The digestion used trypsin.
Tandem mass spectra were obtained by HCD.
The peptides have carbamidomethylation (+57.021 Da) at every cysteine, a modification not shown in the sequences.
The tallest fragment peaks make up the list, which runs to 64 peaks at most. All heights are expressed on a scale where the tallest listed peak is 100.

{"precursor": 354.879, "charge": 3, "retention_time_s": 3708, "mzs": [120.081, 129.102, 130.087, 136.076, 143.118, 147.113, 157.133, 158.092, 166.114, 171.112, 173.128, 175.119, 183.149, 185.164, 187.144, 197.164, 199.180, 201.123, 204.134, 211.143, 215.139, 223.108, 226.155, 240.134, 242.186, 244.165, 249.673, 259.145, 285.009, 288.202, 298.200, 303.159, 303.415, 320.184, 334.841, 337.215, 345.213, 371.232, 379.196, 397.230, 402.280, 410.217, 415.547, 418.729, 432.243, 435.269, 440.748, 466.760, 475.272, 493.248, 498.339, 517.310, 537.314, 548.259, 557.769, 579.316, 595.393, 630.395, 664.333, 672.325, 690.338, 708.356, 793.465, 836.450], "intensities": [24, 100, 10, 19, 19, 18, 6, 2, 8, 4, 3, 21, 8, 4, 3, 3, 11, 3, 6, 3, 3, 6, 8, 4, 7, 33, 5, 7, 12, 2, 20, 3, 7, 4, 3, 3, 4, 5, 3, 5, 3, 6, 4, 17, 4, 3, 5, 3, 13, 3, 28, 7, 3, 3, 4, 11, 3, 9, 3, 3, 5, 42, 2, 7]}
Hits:
- ILKEFSTPK 99%
Mods: none | Intensity explained: 52% | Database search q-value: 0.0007
Marked peaks: 147.11 y(1), 244.17 y(2), 345.21 y(3), 432.24 y(4), 579.32 y(5), 708.36 y(6), 836.45 y(7), 418.73 y(7)²⁺, 475.27 y(8)²⁺, 129.10 y(1)-H2O, 130.09 y(1)-NH3, 226.16 y(2)-H2O, 690.34 y(6)-H2O, 410.22 y(7)-NH3²⁺, 466.76 y(8)-NH3²⁺, 199.18 a(2), 371.23 internal LKE, 120.08 imm F